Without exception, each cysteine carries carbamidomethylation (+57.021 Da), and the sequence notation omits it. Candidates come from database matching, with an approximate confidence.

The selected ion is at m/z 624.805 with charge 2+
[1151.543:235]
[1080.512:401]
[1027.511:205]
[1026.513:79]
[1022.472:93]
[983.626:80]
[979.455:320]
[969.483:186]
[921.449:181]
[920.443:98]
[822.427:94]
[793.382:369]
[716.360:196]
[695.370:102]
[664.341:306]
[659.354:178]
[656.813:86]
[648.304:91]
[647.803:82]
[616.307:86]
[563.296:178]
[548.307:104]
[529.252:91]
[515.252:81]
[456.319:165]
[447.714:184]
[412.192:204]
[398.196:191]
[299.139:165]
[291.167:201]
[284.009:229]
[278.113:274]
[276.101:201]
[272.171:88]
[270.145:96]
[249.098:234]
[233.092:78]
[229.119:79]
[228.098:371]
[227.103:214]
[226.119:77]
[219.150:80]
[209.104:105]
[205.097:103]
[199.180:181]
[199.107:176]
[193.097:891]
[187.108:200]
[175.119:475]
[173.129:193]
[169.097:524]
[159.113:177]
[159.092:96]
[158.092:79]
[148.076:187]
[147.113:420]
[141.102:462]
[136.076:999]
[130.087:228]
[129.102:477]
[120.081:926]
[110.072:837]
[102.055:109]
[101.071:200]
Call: PATWETGISMR [very strong, 99%]
Formula: C54H85N15O17S
Monoisotopic mass: 1247.5969 Da
Share of listed intensity explained: 24%
Bond coverage: 7 of 10
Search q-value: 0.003
Source protein: Neuropilin-1 (NRP1, O14786)
Residues: 408-418
Measured neutral mass: 1247.595 Da
Order not fixed by the main ion series: G7-M10
Annotation: immonium E = 102.055, a2 = 141.102, y1-NH3 = 158.092, immonium W = 159.092, b2 = 169.097, y1 = 175.119, b3 = 270.145, y5 = 563.296, y6 = 664.341, y7 = 793.382, y8 = 979.455, y9 = 1080.512, y10 = 1151.543

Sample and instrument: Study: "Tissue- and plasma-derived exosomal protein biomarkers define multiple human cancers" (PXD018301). Organisms in this study: Homo sapiens and Mus musculus. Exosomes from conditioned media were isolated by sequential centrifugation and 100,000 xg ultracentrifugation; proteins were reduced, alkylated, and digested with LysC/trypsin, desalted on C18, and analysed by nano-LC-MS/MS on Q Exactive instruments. Sample conditions: material: exosomes from cell culture supernatant; extract: sequential ultracentrifugation, tryptic digest. The digestion used trypsin. Peptides were fragmented with HCD.